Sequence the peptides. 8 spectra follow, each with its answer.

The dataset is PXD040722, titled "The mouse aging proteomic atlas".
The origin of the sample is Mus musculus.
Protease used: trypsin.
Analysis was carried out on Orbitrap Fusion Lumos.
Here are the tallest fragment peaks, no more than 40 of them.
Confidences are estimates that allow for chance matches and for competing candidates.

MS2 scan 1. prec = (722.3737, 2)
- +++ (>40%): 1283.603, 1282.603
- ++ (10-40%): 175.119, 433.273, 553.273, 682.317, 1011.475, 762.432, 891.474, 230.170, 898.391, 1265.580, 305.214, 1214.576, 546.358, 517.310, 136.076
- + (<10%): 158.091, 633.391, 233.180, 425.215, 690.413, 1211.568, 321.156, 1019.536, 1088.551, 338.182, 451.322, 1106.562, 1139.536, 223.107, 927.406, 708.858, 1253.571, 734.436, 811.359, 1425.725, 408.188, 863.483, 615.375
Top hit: (+304.21)-QLSEEQSYR
Estimated probability: 99%
Precursor error: +0.2 ppm
Fragment assignments: 175.12 (y1), 338.18 (y2), 425.22 (y3), 553.27 (y4), 682.32 (y5), 811.36 (y6), 898.39 (y7), 1011.48 (y8), 433.27 (b1), 546.36 (b2), 633.39 (b3), 762.43 (b4), 891.47 (b5), 1019.54 (b6), 1106.56 (b7), 158.09 (y1-NH3), 321.16 (y2-NH3), 408.19 (y3-NH3), 615.38 (b3-H2O), 1088.55 (b7-H2O), 734.44 (a4), 863.48 (a5), 136.08 (Imm-Y), 305.21 (cleaved tag)

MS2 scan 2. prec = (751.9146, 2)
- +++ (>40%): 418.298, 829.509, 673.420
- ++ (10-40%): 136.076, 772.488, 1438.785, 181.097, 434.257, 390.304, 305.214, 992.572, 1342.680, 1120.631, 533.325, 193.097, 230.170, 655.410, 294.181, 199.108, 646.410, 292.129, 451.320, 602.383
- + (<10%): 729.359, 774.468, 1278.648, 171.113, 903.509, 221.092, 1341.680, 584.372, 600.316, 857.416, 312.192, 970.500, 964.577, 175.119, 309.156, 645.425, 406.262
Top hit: [+304.2071]-EVLQEC[+45.9877]K[+304.2071]
Estimated probability: 90%
Fragment assignments: 451.32 (y1), 600.32 (y2), 729.36 (y3), 857.42 (y4), 970.50 (y5), 434.26 (b1), 533.33 (b2), 646.41 (b3), 774.47 (b4), 903.51 (b5), 406.26 (a1), 305.21 (cleaved tag)

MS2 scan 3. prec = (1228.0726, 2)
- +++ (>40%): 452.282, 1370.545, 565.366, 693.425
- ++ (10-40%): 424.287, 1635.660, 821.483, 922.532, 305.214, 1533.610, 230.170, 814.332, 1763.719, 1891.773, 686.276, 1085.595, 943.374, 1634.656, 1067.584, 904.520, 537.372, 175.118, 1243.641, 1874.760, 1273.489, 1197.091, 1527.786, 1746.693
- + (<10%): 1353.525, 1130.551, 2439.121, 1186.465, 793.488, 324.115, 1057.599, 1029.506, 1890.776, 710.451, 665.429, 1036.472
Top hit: [+304.2071]-FIQQTYPSGGEEQAQYC[+45.9877]R
Estimated probability: 90%
Fragment assignments: 175.12 (y1), 324.12 (y2), 686.28 (y5), 814.33 (y6), 943.37 (y7), 1186.47 (y10), 1273.49 (y11), 1370.55 (y12), 1533.61 (y13), 1634.66 (y14), 1890.78 (y16), 452.28 (b1), 565.37 (b2), 693.43 (b3), 821.48 (b4), 922.53 (b5), 1085.60 (b6), 1353.53 (y12-NH3), 904.52 (b5-H2O), 1067.58 (b6-H2O), 424.29 (a1), 537.37 (a2), 665.43 (a3), 793.49 (a4), 1057.60 (a6), 305.21 (cleaved tag), 1891.77 (y16 iso1)

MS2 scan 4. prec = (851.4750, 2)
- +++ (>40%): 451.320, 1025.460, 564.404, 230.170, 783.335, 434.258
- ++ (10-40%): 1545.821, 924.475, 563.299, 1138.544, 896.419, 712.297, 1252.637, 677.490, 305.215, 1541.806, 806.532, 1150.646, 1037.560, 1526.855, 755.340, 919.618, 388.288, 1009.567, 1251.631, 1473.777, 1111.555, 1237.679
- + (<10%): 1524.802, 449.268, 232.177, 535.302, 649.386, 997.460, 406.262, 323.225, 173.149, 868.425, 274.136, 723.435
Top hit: [+304.2071]-EEC[+45.9877]ALEIIK[+304.2071]
Estimated probability: 90%
Fragment assignments: 451.32 (y1), 564.40 (y2), 677.49 (y3), 806.53 (y4), 919.62 (y5), 434.26 (b1), 563.30 (b2), 712.30 (b3), 783.34 (b4), 896.42 (b5), 1025.46 (b6), 1138.54 (b7), 1251.63 (b8), 406.26 (a1), 535.30 (a2), 755.34 (a4), 868.43 (a5), 997.46 (a6), 305.22 (cleaved tag)

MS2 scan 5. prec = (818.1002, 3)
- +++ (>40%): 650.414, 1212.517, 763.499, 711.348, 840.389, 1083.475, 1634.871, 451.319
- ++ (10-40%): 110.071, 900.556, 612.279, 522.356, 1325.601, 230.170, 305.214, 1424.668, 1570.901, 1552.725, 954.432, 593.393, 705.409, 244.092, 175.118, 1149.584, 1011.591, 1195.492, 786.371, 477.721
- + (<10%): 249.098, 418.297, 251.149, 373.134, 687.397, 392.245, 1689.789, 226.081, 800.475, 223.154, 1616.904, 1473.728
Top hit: [+304.2071]-SC[+45.9877]AVENEELVQHLGAAK[+304.2071]
Estimated probability: 90%
Fragment assignments: 451.32 (y1), 522.36 (y2), 593.39 (y3), 650.41 (y4), 763.50 (y5), 900.56 (y6), 392.25 (b1), 612.28 (b3), 711.35 (b4), 840.39 (b5), 954.43 (b6), 1083.48 (b7), 1212.52 (b8), 1325.60 (b9), 1424.67 (b10), 1552.73 (b11), 1689.79 (b12), 1011.59 (y7-NH3), 1195.49 (b8-NH3), 223.15 (int. HL-CO), 226.08 (int. EN-H2O), 244.09 (int. EN), 251.15 (int. HL), 373.13 (int. ENE), 110.07 (Imm-H), 305.21 (cleaved tag)

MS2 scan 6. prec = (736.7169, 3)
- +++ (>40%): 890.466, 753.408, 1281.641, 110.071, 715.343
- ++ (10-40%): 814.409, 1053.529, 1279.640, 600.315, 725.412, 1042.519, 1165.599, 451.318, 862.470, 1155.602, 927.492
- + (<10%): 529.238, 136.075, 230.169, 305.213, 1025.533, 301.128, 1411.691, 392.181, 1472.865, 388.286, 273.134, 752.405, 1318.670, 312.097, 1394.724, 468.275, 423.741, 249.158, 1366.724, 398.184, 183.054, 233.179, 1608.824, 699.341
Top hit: [+304.2071]-YDGIHYLDIVDC[+45.9877]K[+304.2071]
Estimated probability: 90%
Fragment assignments: 451.32 (y1), 600.32 (y2), 715.34 (y3), 814.41 (y4), 927.49 (y5), 1042.52 (y6), 1155.60 (y7), 1318.67 (y8), 468.28 (b1), 753.41 (b4), 890.47 (b5), 1053.53 (b6), 1281.64 (b8), 1394.72 (b9), 1608.82 (b11), 725.41 (a4), 862.47 (a5), 1025.53 (a6), 1366.72 (a9), 273.13 (int. HY-CO), 301.13 (int. HY), 392.18 (int. YLD), 529.24 (int. HYLD), 110.07 (Imm-H), 136.08 (Imm-Y), 305.21 (cleaved tag)

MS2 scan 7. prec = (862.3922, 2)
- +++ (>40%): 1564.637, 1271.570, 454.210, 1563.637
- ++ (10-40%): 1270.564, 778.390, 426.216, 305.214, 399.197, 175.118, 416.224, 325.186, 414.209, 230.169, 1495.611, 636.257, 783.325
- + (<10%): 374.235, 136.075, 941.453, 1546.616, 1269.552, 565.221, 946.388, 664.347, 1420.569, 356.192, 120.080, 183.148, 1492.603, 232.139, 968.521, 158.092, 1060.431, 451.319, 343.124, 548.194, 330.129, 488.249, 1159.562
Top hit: [+304.2071]-C[+45.9877]PLNYFAC[+45.9877]PSGR
Estimated probability: 90%
Fragment assignments: 175.12 (y1), 232.14 (y2), 416.22 (y4), 565.22 (y5), 636.26 (y6), 783.33 (y7), 946.39 (y8), 1060.43 (y9), 1270.56 (y11), 454.21 (b1), 664.35 (b3), 778.39 (b4), 941.45 (b5), 1159.56 (b7), 158.09 (y1-NH3), 399.20 (y4-NH3), 548.19 (y5-NH3), 426.22 (a1), 325.19 (int. PLN), 488.25 (int. PLNY), 120.08 (Imm-F), 136.08 (Imm-Y), 305.21 (cleaved tag)

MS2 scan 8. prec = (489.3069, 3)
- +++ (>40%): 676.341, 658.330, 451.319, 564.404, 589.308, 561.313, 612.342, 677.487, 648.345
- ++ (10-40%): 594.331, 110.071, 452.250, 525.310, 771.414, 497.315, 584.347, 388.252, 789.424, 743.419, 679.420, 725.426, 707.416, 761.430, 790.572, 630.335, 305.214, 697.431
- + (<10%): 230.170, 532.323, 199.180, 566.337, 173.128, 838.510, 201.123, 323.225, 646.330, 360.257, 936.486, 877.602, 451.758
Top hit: (+304.21)-M(+15.99)HSLLIK(+304.21)
Estimated probability: 99%
Precursor error: +0.4 ppm
Fragment assignments: 451.32 (y1), 564.40 (y2), 677.49 (y3), 790.57 (y4), 877.60 (y5), 452.25 (b1), 589.31 (b2), 676.34 (b3), 789.42 (b4), 451.76 (b5²⁺), 525.31 (b2-CH4SO), 612.34 (b3-CH4SO), 658.33 (b3-H2O), 725.43 (b4-CH4SO), 771.41 (b4-H2O), 838.51 (b5-CH4SO), 561.31 (a2), 648.35 (a3), 761.43 (a4), 173.13 (int. SL-CO), 201.12 (int. SL), 110.07 (Imm-H), 305.21 (cleaved tag)